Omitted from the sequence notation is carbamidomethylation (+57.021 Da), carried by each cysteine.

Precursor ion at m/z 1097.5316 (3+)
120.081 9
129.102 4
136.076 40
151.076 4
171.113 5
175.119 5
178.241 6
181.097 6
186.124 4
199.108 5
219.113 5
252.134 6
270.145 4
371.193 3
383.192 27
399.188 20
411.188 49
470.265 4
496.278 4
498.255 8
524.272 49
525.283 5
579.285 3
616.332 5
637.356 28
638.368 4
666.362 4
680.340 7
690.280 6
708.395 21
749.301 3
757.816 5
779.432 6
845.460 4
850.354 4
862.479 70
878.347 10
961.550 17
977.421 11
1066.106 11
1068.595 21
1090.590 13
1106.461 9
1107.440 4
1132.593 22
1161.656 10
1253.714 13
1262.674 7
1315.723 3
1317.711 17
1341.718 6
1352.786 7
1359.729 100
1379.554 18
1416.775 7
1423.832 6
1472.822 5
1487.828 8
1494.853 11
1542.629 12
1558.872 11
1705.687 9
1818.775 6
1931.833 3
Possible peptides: {"FAEDMFHVEGTDYYLIPTAEVPVTNLYR": "confident"}
PTMs: none
Calculated mass: 3289.5642 Da
Mass error: +2.7 ppm
Measured neutral mass: 3289.573 Da
Fragment annotation:
  120.081 imm(F)
  136.076 imm(Y)
  171.113 internal PT-28
  175.119 y1
  181.097 internal PT-18
  199.108 internal PT
  219.113 b2
  252.134 internal PTA-18
  270.145 internal PTA
  399.188 internal PTAE
  498.255 internal PTAEV
  666.362 y5
  690.280 b12(2+)
  845.460 y7-17
  850.354 a7
  862.479 y7
  878.347 b7
  961.550 y8
  977.421 b8
  1090.590 y9
  1106.461 b9
  1262.674 y11
  1341.718 y12-18
  1359.729 y12
  1379.554 b12
  1472.822 y13
  1542.629 b13
  1705.687 b14
  1818.775 b15
  1931.833 b16

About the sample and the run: The biological material was derived from Moorella thermoacetica ATCC 39073. Sample details: strain: ATCC 39073. The digestion used trypsin. Which instrument and fragmentation? Orbitrap Fusion Lumos and HCD.